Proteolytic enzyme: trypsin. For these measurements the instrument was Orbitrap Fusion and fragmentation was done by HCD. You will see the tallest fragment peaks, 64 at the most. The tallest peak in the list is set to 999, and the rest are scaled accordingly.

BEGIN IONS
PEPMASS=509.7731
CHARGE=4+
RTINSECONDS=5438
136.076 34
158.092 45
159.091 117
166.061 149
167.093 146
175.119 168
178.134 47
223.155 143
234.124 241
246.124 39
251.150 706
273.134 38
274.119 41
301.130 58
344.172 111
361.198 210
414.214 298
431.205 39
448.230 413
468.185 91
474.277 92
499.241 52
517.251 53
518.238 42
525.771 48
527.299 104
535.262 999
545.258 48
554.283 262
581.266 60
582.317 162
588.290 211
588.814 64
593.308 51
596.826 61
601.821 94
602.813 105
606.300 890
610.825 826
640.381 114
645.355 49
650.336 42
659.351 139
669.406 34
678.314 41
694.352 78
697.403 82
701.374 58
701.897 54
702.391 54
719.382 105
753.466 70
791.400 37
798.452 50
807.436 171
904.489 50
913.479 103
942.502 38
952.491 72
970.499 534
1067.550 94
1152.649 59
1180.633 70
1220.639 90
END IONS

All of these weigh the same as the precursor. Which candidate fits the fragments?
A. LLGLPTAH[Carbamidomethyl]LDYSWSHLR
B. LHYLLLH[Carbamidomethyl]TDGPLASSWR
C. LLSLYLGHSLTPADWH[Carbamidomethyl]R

The answer is B. Ion types: b and y; matched: 1 for A, 16 for B and 1 for C.

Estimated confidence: probable, 90%
Peaks accounted for: 175.119 is y(1); 361.198 is y(2); 448.230 is y(3); 535.262 is y(4); 606.300 is y(5); 719.382 is y(6); 251.150 is b(2); 414.214 is b(3); 527.299 is b(4); 640.381 is b(5); 753.466 is b(6); 474.277 is b(7)^2+; 582.317 is b(9)^2+; 1220.639 is b(10); 610.825 is b(10)^2+; 659.351 is b(11)^2+; 158.092 is y(1)-NH3; 344.172 is y(2)-NH3; 431.205 is y(3)-NH3; 517.251 is y(4)-H2O; 518.238 is y(4)-NH3; 588.290 is y(5)-H2O; 701.374 is y(6)-H2O; 601.821 is b(10)-H2O^2+; 223.155 is a(2); 246.124 is internal-SW-CO; 273.134 is internal-HY-CO; 274.119 is internal-SW; 301.130 is internal-HY; 468.185 is internal-H[Carbamidomethyl]TDG; 136.076 is imm. Y; 159.091 is imm. W